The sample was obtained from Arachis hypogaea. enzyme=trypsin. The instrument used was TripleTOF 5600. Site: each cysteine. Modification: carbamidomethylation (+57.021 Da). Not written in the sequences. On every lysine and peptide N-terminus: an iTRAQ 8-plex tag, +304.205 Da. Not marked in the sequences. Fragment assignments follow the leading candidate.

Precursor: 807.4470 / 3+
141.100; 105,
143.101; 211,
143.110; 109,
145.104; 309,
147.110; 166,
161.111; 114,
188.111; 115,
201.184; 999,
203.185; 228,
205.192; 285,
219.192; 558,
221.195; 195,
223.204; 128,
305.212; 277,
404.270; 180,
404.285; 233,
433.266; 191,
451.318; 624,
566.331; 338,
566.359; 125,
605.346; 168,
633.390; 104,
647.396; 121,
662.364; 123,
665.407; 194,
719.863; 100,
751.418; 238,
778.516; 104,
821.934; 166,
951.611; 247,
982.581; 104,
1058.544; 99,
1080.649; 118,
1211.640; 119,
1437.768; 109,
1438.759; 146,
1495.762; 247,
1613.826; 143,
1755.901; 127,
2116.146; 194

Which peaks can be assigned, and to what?
mz,ion
451.32,y1
305.21,intact tag
951.61,b3
1495.76,b9
404.29,b1
665.41,y3
605.35,b5++
821.93,b10++
1438.76,b8
662.36,b7++
647.40,y3-H2O
1211.64,y9
1080.65,b4
982.58,y6

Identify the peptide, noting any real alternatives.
{"VKDEEGGDGFLVDK": 0.99}

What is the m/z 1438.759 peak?
The peak at m/z 1438.759 is assigned to b8, which represents the first 8 residues (VKDEEGGD), charge 1+.

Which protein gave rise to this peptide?
6-phosphogluconate dehydrogenase, decarboxylating (Ahy_A04g020728, A0A445DIG0), residues 247 to 260 (not unique: other genes encoding it, 1).